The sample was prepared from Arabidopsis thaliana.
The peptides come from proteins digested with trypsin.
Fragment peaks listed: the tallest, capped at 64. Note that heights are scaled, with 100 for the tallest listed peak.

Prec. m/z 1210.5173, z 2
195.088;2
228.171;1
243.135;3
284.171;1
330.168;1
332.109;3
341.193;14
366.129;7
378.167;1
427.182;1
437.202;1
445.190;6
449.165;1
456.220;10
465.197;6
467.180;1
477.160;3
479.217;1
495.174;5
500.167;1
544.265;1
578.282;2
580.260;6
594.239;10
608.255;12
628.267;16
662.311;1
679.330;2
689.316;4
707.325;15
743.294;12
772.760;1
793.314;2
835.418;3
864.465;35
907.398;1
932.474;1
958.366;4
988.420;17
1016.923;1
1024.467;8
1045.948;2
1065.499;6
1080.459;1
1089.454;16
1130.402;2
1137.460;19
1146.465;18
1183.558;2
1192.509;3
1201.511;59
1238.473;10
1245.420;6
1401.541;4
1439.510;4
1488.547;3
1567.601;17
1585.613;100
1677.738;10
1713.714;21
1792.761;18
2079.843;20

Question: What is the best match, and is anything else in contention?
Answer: IESDYVKPSYGGHEDDGDDGHK [secure]

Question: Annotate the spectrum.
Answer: y15 (1585.613), precursor-H2O 2+ (1201.511), y16 (1713.714), b19 (2079.843), b21 2+ (1137.460), b16 (1792.761), y18 2+ (988.420), y15-H2O (1567.601), y6 (628.267), y20 2+ (1089.454), b6 (707.325), y3 (341.193), y7 (743.294), b5 (608.255), y12 (1238.473), y4 (456.220), b15 (1677.738), internal-SDY (366.129), a5 (580.260), b4 (445.190), internal-SDYV (465.197), internal-ESDY (495.174), b6-H2O (689.316), y13 (1401.541), b7 (835.418), y14 (1488.547), b2 (243.135), internal-ESD (332.109), y15 2+ (793.314), a6 (679.330), y19 2+ (1045.948), internal-GH (195.088), internal-DYV (378.167), y2 (284.171), y20-H2O 2+ (1080.459), internal-VK (228.171), b3 (330.168), b8 (932.474), b4-H2O (427.182)